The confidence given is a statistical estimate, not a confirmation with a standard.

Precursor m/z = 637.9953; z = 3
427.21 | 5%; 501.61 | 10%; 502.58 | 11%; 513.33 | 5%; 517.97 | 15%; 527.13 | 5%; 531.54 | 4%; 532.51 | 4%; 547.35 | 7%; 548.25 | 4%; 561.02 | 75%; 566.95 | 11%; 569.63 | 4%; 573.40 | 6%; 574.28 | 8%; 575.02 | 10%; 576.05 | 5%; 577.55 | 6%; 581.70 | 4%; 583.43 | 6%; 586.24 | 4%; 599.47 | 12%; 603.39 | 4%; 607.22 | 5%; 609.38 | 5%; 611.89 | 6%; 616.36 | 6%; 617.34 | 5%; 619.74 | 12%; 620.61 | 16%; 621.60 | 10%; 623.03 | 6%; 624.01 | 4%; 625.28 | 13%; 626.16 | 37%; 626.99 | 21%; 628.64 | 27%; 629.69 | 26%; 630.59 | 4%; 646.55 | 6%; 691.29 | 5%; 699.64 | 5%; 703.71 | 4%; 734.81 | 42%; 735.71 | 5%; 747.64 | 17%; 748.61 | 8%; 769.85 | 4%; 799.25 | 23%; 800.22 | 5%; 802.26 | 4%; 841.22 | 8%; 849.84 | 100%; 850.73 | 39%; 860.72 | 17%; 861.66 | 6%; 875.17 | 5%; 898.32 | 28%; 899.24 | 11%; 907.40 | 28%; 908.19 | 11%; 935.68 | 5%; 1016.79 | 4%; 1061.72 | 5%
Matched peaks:
517.97,b10-H2O++
566.95,y16+++
577.55,y11++
625.28,b12-H2O++ or y12-H2O++
691.29,y13++
734.81,y14++
747.64,y7
748.61,y7 isotope
799.25,y15++
849.84,y16++
860.72,y8
861.66,y8 isotope
898.32,y17-H2O++
907.40,y17++
1016.79,y10
Hits:
1. VDTESNIHGVITADEIAK, 99%
Formula: C81H134N22O31
Precursor mass error: +2.9 ppm
Matched intensity: 39%
Backbone bonds with an ion: 9 of 17
From protein: Uncharacterized protein (SELMODRAFT_143103, D8R0W2)
Location: 71-88
Residues whose order the peaks leave open: N6-I7, G9-V10, T12-K18

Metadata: Sampled organism(s): Selaginella moellendorffii. Recorded for this sample: run type: fraction series; material: green tissue; extract: native protein extract, size exclusion chromatography; fraction: SEC fraction 04. Digestion protease: trypsin. Acquisition was done on Orbitrap Fusion Lumos. Expect fragment mass errors of up to 0.5 m/z.